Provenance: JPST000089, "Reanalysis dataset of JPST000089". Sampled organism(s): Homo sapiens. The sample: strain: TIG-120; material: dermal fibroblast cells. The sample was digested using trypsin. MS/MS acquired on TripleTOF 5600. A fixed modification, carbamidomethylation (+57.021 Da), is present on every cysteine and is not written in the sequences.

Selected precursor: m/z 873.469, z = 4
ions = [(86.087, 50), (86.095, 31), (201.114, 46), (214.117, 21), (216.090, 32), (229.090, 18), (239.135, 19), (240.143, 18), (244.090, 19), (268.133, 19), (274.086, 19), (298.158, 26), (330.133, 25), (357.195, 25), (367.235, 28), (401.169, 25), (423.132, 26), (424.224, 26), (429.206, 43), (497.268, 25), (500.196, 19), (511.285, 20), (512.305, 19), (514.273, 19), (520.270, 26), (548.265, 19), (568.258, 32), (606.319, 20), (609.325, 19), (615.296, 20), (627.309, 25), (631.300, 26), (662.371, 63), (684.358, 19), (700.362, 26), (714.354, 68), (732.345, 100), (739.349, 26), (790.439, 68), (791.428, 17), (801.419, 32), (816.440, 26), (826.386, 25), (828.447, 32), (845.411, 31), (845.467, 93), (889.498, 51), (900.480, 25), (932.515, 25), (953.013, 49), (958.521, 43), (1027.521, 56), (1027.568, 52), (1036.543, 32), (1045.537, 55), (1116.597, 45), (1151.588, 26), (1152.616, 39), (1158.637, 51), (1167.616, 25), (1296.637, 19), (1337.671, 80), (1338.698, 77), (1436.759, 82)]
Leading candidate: KQDATSTIISITNNVIGQGLVWDFVQSNWKK
Conf.: 0.90
PTMs: none
Chemical formula: C157H248N42O48
Calculated mass: 3489.8256 Da
Intensity explained: 36%
Bond coverage: 13 of 30
Taxon: Homo sapiens
Neutral mass: 3489.847 Da
Annotated peaks: 86.095 immonium L/I | 514.273 b10-H2O++ | 631.300 b6 | 662.371 y5 | 714.354 b7-H2O | 732.345 b7 | 889.498 y7 | 953.013 y16++ | 958.521 b9 | 1036.543 y8 | 1045.537 b10 | 1116.597 y19++ | 1151.588 y9 | 1158.637 b11 | 1337.671 y10 | 1436.759 y11